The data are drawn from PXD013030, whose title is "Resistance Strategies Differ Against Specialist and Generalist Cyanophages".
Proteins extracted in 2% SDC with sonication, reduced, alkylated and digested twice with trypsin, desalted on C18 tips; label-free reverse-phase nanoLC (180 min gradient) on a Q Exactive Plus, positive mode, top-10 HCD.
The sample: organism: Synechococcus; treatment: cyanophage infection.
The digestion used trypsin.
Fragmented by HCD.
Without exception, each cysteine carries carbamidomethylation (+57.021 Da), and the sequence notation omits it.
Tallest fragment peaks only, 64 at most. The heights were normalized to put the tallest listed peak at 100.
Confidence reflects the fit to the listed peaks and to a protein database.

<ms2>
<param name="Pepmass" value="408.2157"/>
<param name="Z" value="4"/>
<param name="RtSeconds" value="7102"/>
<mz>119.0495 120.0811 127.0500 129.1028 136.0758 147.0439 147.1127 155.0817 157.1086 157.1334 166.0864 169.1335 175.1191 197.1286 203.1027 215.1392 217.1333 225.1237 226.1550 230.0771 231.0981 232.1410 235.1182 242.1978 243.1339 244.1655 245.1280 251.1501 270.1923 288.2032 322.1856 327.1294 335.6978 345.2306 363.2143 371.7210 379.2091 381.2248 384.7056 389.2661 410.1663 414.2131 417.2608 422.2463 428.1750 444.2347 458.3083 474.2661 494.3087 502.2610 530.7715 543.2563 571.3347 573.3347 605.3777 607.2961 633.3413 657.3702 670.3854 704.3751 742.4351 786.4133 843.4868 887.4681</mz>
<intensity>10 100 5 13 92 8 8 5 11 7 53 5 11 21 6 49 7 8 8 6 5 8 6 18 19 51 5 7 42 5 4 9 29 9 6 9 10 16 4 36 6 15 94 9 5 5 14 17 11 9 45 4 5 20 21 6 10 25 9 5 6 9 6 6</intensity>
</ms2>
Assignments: {"147.11": "y1", "244.17": "y2", "381.22": "y3", "494.31": "y4", "657.37": "y5", "786.41": "y6", "887.47": "y7", "444.23": "y7^2", "607.30": "y11^2", "270.19": "b2", "417.26": "b3", "571.33": "b5", "129.10": "y1-H2O", "226.16": "y2-H2O", "363.21": "y3-H2O", "384.71": "y6-H2O^2", "242.20": "a2", "389.27": "a3", "155.08": "internal-PG", "203.10": "internal-TE-CO", "217.13": "internal-FP-CO", "230.08": "internal-GGD", "231.10": "internal-TE", "235.12": "internal-HP", "245.13": "internal-FP", "251.15": "internal-LH", "327.13": "internal-PGGD", "414.21": "internal-YLH", "428.18": "internal-PGGDT", "543.26": "internal-EYLH", "120.08": "F immonium", "136.08": "Y immonium"}
Top candidate: RIFPGGDTEYLHPK
Assignment confidence: secure, 99%
Mods: none | Molecular formula: C75H112N20O21 | Error: +1.6 ppm | Backbone bonds with an ion: 10 of 13 | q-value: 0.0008 | Precursor neutral mass: 1628.834 Da | Peptide ends: one end was not made by the enzyme | Order not shown by the fragments: R1-I2, P4-G5, G6-D7